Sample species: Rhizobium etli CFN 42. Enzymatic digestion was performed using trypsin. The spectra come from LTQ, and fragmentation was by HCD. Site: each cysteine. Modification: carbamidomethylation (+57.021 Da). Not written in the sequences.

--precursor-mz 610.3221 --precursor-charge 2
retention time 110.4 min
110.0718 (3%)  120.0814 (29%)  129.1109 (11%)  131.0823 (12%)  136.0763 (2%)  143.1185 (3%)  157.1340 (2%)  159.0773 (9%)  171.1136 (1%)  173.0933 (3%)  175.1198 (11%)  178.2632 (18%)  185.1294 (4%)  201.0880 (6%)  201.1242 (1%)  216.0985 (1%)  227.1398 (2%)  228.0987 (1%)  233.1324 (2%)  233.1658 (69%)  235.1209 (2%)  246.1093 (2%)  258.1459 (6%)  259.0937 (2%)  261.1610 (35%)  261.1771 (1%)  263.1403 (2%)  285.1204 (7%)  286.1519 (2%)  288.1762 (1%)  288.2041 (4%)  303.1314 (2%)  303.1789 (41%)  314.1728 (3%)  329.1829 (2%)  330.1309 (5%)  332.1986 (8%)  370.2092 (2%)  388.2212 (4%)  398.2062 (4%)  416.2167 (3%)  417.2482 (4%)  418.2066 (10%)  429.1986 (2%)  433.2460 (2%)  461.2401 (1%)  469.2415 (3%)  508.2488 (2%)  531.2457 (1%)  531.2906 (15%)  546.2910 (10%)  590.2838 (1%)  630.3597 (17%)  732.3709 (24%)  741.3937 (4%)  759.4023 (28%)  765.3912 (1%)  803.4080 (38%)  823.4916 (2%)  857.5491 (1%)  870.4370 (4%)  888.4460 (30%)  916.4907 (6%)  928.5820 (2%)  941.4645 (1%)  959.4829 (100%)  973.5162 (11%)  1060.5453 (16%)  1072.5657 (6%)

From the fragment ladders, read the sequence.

The precursor sits at m/z 610.3221 with charge 2+, so the neutral mass is 1218.630 Da.

y ions, from the C-terminus, starting at water plus a proton (19.018):
y1 175.1198: +156.1020 = R
y2 303.1789: +128.0591 = Q
y3 418.2066: +115.0277 = D
y4 531.2906: +113.0840 = L/I
y5 630.3597: +99.0691 = V
y6 759.4023: +129.0426 = E
y7 888.4460: +129.0437 = E
y8 959.4829: +71.0369 = A
y9 1072.5657: +113.0828 = L/I
Remaining mass between the last y ion and MH+: 147.07 = F

b series (read from the N-terminus; start 1.007, a proton):
b2 261.1610: +260.1537 = a gap (could be F + L/I, in either order)
b3 332.1986: +71.0376 = A
b4 461.2401: +129.0415 = E
b5 590.2838: +129.0437 = E

So the match is FLAEEVIDQR, and its mass works out to 1218.624 Da. The ladders do not distinguish L from I.

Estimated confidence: near certain, 99%
Labelled peaks: y1 at 175.1198, y2 at 303.1789, y3 at 418.2066, y4 at 531.2906, y5 at 630.3597, y6 at 759.4023, y7 at 888.4460, y8 at 959.4829, y9 at 1072.5657, b2 at 261.1610, b3 at 332.1986, b4 at 461.2401, b5 at 590.2838, y2-NH3 at 286.1519, y6-H2O at 741.3937, y7-H2O at 870.4370, y8-H2O at 941.4645, a2 at 233.1658, a4 at 433.2460, internal-LA-CO at 157.1340, internal-AE-CO at 173.0933, internal-LA at 185.1294, internal-AE at 201.0880, internal-EE at 259.0937, internal-LAE at 314.1728, internal-AEE at 330.1309, internal-AEEV at 429.1986, imm F at 120.0814